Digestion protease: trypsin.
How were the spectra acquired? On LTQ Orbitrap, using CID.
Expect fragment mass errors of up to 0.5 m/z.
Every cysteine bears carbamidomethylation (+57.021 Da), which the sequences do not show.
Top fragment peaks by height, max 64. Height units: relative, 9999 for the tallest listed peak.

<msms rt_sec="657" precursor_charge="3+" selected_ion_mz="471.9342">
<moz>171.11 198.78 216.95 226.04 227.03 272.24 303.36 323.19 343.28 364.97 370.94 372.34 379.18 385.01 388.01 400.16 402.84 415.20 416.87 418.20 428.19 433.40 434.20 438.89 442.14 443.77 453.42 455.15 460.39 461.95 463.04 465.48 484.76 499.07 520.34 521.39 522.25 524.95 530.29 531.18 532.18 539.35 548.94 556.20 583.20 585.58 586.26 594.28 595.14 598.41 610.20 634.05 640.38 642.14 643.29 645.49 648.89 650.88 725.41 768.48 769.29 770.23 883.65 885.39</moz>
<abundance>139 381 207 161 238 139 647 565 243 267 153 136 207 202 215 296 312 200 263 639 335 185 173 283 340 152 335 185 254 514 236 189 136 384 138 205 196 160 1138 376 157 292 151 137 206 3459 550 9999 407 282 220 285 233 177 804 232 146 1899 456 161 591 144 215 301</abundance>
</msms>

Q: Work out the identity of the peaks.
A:
m/z 594.28: y9(2+)
m/z 585.58: y9-H2O(2+) or y9-NH3(2+)
m/z 650.88: y10(2+)
m/z 530.29: y8(2+)
m/z 418.20: y3
m/z 769.29: b6
m/z 323.19: y5(2+)
m/z 442.14: b7(2+)
m/z 400.16: y3-H2O
m/z 227.03: b2
m/z 640.38: b5
m/z 770.23: b6 iso1

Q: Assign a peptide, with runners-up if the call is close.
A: {"LIQREENLDRK": "99%"}

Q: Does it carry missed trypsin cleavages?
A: Cleavage did not occur after R4 and R10; the total is 2.

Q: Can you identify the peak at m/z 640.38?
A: At m/z 640.38: b5, corresponding to the first 5 residues (LIQRE), charge 1+.